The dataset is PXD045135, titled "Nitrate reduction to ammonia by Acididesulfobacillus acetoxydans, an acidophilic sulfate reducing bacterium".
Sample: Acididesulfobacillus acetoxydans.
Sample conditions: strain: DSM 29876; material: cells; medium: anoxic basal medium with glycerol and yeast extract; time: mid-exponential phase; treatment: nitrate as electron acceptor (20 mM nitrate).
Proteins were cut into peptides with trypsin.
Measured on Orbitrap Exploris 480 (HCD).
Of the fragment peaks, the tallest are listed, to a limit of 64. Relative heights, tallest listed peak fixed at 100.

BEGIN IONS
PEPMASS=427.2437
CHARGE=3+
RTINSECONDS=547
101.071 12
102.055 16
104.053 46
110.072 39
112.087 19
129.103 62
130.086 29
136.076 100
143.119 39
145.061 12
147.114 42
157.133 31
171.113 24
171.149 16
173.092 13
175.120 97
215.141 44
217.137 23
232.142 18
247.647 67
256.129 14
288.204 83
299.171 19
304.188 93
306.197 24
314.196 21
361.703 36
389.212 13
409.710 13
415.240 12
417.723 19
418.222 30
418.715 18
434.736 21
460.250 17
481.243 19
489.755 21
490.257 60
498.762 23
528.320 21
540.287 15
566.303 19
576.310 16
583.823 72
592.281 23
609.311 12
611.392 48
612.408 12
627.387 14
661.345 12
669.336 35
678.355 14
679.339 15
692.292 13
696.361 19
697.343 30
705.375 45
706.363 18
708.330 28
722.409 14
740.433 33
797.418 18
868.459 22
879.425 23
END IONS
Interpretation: LGIQAKEHDIR
Est. probability: 0.99
Formula: C55H94N18O17 | Calculated monoisotopic mass: 1278.7044 Da | Explained intensity: 40% | Bonds covered: 9 of 10 | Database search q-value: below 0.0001 | Source protein: Glycine--tRNA ligase alpha subunit (glyQ, A0A8S0WRR2) | Measured neutral mass: 1278.709 Da
Annotation:
* 175.120 = y1 +R
* 288.204 = y2 +I
* 540.287 = y4 +HD
* 669.336 = y5 +E
* 797.418 = y6 +K
* 868.459 = y7 +A
* 434.736 = y7++
* 498.762 = y8++ +Q
* 583.823 = y10++ +GI
* 171.113 = b2 +LG
* 611.392 = b6
* 306.197 = b6++
* 740.433 = b7 +E
* 489.755 = y8-H2O++
* 490.257 = y8-NH3++
* 722.409 = b7-H2O
* 143.119 = a2
* 299.171 = internal GIQ
* 101.071 = imm. Q
* 102.055 = imm. E
* 110.072 = imm. H
* 112.087 = imm. R-NH3